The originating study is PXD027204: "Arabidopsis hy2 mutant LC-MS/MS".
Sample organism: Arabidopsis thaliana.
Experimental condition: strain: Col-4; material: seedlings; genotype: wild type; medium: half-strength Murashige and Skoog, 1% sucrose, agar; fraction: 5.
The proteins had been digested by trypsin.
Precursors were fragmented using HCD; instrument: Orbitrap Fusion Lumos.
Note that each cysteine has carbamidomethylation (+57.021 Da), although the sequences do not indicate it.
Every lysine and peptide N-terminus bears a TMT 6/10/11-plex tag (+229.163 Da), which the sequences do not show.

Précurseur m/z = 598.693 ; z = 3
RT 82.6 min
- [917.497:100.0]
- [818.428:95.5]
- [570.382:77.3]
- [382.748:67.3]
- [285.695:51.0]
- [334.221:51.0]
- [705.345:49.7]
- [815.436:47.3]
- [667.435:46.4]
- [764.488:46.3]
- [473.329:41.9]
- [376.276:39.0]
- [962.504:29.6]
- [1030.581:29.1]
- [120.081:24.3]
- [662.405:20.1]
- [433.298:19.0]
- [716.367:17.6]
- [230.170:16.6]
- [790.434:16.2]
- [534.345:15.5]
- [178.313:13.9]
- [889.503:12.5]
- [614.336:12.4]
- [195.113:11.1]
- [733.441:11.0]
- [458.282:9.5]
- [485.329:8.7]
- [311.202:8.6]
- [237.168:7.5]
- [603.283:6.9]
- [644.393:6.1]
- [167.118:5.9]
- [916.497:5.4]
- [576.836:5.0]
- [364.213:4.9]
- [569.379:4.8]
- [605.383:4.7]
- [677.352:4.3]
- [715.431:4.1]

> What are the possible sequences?
LDSCLVIPPPPK
Reliability: confident, 99%

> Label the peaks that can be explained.
167.118 [internal-PP-28], 195.113 [internal-PP], 230.170 [intact tag], 237.168 [y2^2+], 285.695 [y3^2+], 334.221 [y4^2+], 376.276 [y1], 382.748 [y5^2+], 458.282 [b2], 473.329 [y2], 570.382 [y3], 667.435 [y4], 677.352 [a4], 705.345 [b4], 764.488 [y5], 790.434 [a5], 818.428 [b5], 889.503 [a6], 917.497 [b6], 1030.581 [b7]
Probably mixed in: EEDLVFVAGATGK [z=3] - 433.298 [y2], 534.345 [y3], 603.283 [b3], 605.383 [y4], 662.405 [y5], 716.367 [b4], 733.441 [y6], 815.436 [b5], 962.504 [b6]